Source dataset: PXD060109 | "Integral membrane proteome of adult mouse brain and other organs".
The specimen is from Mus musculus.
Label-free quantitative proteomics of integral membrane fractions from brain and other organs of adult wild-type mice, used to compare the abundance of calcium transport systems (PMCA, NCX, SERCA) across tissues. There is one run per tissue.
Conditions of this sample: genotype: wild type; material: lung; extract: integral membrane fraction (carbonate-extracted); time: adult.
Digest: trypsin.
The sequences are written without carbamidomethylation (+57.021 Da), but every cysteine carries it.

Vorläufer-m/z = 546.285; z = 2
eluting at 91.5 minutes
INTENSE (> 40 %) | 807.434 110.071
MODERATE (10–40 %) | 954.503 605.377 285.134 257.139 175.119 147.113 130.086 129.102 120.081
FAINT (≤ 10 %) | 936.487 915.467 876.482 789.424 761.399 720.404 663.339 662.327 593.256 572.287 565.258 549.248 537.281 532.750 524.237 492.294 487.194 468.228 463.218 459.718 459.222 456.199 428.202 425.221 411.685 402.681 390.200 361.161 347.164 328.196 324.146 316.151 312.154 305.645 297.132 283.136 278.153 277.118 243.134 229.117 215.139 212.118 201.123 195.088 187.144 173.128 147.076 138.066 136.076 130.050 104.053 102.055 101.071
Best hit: HFSDIFLGR
Estimated confidence: almost certain, 99%
Mods: none; Molecular formula: C51H74N14O13; Monoisotopic mass: 1090.5560 Da; Explained intensity: 61%; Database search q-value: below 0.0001; Protein: ADP-ribosyl cyclase/cyclic ADP-ribose hydrolase 1 (Cd38, P56528); Position in protein: 61-69
Assigned peaks: y(1) 175.119, y(4) 492.294, y(5) 605.377, y(6) 720.404, y(7) 807.434, y(8) 954.503, b(2) 285.134, b(4) 487.194, y(3)-NH3 328.196, y(7)-H2O 789.424, y(8)-H2O 936.487, a(2) 257.139, p-H2O²⁺ 537.281, internal DI-CO 201.123, internal DI 229.117, internal SDI 316.151, internal FSDI 463.218, immonium H 110.071, immonium F 120.081
Likely interfering peptide: HGFNHQTLEFFMK [z=3] - y(1) 147.113, b(2) 195.088, y(2) 278.153, y(3) 425.221, b(4) 456.199, y(4) 572.287, b(5) 593.256, y(7) 915.467